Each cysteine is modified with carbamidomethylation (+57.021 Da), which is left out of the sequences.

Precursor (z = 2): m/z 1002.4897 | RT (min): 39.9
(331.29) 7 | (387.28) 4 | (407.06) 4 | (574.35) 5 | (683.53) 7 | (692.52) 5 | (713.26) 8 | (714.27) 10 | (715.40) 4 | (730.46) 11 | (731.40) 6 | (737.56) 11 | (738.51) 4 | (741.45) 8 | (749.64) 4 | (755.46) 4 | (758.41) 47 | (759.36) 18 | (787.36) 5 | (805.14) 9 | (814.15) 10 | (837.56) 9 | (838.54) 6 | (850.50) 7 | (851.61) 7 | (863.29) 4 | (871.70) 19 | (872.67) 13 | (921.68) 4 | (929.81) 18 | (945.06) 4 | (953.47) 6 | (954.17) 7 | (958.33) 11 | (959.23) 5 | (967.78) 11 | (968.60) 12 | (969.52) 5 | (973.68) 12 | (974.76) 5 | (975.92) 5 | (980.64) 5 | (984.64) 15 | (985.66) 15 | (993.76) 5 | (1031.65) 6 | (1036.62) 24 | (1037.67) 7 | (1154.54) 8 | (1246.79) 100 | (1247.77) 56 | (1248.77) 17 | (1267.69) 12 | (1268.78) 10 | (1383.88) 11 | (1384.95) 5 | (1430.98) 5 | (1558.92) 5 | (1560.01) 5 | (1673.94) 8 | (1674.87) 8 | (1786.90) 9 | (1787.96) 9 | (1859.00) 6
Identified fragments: {"y11+": 1246.79, "y11+ isotope": 1247.77, "b6+": 758.41, "y9+": 1036.62, "y15++": 871.70, "b16++": 929.81, "b6+ isotope": 759.36, "b8+": 968.60, "b11+": 1267.69, "y12+": 1383.88, "a6+": 730.46, "y6+": 737.56, "y14++": 814.15, "b11+ isotope": 1268.78, "y14-H2O++": 805.14, "b15+": 1786.90, "b14++ or b7-H2O+": 837.56, "b15+ isotope": 1787.96, "b14+ isotope": 1674.87, "b14+": 1673.94, "b10+": 1154.54, "b6-NH3+": 741.45, "y7+": 850.50, "y3+": 331.29, "y12-H2O++": 683.53, "y9+ isotope": 1037.67, "b8+ isotope": 969.52, "y12+ isotope": 1384.95, "y5+": 574.35, "prec-H2O++": 993.76, "y12++": 692.52, "b13+ isotope": 1560.01, "b13+": 1558.92, "y6+ isotope": 738.51, "y13++": 749.64}
First choice: VYDENHPIGEIYQDIAK [secure, 99%]
Modified residues: none | Elemental formula: C90H134N22O30 | Calculated mass: 2002.9636 Da | Precursor mass error: +0.6 ppm | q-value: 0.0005 | Measured neutral mass: 2002.965 Da | Peptide ends: one end was not made by the enzyme

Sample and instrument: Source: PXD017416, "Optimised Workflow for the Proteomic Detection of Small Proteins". The sample material stems from Bacillus subtilis subsp. subtilis str. 168. Sample conditions: strain: 168 trp+; material: cells (intracellular proteins); extract: Lys-C digest; method: LTQ Orbitrap Elite, CID. Ion dissociation was performed by CID. Low-resolution MS/MS; allow 0.5 m/z on fragment masses.